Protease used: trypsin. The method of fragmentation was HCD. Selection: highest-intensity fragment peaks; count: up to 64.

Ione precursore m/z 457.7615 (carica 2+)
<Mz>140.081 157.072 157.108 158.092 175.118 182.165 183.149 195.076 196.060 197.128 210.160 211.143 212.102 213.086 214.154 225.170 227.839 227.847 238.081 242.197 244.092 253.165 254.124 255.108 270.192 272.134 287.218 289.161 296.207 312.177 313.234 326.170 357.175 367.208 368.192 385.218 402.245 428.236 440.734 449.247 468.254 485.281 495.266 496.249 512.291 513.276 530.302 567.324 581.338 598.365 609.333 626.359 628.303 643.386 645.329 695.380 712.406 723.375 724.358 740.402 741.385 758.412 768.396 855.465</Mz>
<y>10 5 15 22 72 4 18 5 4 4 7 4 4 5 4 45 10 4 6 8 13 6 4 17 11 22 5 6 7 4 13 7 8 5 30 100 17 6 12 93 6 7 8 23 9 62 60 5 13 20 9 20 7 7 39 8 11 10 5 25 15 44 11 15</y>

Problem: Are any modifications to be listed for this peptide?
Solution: No, nothing to report.

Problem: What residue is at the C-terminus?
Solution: That is arginine (R).

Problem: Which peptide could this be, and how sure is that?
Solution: RIDQLNR
P(correct): 0.99
Other possibilities: n/a

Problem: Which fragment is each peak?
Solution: 385.218 is b3; 449.247 is prec-NH3++; 175.118 is y1; 513.276 is b4; 530.302 is y4; 758.412 is y6; 645.329 is y5; 368.192 is b3-NH3; 740.402 is b6; 496.249 is b4-NH3; 158.092 is y1-NH3; 272.134 is y2-NH3; 598.365 is a5; 626.359 is b5; 402.245 is y3; 157.108 is y1-H2O; 741.385 is y6-NH3; 244.092 is internal DQ; 712.406 is a6; 270.192 is b2; 723.375 is b6-NH3; 512.291 is y4-H2O; 609.333 is b5-NH3; 495.266 is b4-H2O; 242.197 is a2; 357.175 is internal IDQ; 628.303 is y5-NH3; 485.281 is a4; 253.165 is b2-NH3; 289.161 is y2; 367.208 is b3-H2O